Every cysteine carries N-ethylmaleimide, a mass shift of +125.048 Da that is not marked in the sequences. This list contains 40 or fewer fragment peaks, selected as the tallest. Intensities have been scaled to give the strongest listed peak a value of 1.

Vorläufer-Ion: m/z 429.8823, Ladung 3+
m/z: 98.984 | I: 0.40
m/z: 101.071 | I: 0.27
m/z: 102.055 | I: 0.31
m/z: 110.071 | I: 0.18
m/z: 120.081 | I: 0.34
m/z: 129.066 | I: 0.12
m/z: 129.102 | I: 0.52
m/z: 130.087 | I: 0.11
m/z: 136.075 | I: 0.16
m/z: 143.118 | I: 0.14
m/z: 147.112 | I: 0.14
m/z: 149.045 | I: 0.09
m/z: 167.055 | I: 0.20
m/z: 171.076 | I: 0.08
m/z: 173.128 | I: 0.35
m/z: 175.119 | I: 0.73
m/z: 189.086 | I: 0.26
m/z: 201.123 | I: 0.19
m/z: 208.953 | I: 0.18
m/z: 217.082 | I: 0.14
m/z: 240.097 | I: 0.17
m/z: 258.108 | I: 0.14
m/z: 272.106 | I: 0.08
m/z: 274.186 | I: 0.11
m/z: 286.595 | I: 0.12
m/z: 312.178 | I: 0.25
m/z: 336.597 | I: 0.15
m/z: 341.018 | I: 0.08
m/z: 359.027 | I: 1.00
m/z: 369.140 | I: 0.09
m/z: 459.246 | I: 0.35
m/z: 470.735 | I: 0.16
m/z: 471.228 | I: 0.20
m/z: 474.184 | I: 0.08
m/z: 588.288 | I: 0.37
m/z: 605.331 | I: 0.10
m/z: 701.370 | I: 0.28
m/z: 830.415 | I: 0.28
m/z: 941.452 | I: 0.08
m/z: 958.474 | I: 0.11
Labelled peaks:
mz,ion
175.119,y1 +R
312.178,y2 +H
459.246,y3 +F
588.288,y4 +E
701.370,y5 +L
830.415,y6 +E
958.474,y7 +Q
201.123,b2 +LS
941.452,y7-NH3
470.735,y7-H2O(2+)
471.228,y7-NH3(2+)
173.128,a2
189.086,internal SE-CO
217.082,internal SE
240.097,internal EQ-H2O
258.108,internal EQ
474.184,internal SEQE
101.071,immonium Q
102.055,immonium E
110.071,immonium H
120.081,immonium F
ID: LSEQELEFHR
Est. probability: 0.99
Also possible: none in contention
PTMs: none
Elemental formula: C56H86N16O19
Calculated mass: 1286.6255 Da
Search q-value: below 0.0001
Taxon: Rattus norvegicus

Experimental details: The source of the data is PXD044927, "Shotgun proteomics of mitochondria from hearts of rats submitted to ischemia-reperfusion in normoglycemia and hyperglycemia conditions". The sample derives from Rattus norvegicus. Experimental condition: material: cardiac mitochondria; treatment: ex vivo ischemia-reperfusion; medium: hyperglycemic Krebs-Henseleit buffer. Enzymatic digestion was performed using trypsin. Recorded on Q Exactive HF.